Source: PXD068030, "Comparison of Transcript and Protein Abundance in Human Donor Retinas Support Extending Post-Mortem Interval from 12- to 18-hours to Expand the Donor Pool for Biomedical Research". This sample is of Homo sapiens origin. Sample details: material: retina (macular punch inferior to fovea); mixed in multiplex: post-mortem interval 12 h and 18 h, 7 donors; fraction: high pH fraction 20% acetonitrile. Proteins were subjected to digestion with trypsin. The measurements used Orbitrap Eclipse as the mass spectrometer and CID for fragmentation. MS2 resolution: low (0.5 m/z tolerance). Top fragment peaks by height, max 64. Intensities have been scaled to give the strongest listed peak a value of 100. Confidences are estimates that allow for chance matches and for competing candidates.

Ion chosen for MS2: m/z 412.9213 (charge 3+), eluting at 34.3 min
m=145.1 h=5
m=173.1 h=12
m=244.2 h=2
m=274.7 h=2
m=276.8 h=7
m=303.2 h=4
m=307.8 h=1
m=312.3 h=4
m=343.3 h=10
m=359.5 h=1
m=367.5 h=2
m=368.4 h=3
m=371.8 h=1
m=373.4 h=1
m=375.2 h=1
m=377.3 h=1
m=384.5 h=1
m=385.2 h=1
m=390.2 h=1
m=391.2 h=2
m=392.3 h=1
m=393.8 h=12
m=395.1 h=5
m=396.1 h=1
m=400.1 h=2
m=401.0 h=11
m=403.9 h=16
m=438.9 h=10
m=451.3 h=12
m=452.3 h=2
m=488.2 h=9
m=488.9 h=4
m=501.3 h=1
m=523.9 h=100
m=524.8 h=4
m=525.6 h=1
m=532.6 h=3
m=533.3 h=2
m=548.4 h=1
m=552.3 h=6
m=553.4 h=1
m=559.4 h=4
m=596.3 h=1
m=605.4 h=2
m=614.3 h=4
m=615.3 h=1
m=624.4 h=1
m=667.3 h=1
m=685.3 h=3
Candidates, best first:
- TAAVSAIATK(+304.21) (0.99)
Share of listed intensity explained: 72%
From protein: Ketimine reductase mu-crystallin (CRYM, Q14894)
Residues: 120-129
Species: Homo sapiens
Precursor neutral mass: 1235.742 Da
Assignments: 145.1 -> a2, 173.1 -> b2, 244.2 -> b3, 276.8 -> y2^2, 312.3 -> y3^2, 343.3 -> b8^2 or b4, 393.8 -> b9^2, 438.9 -> y6-H2O^2, 451.3 -> y1, 452.3 -> y1 M+1, 488.2 -> y7-H2O^2, 523.9 -> y8-H2O^2, 552.3 -> y2, 553.4 -> y2 M+1, 559.4 -> y9-H2O^2, 614.3 -> b7, 615.3 -> b7 M+1, 685.3 -> b8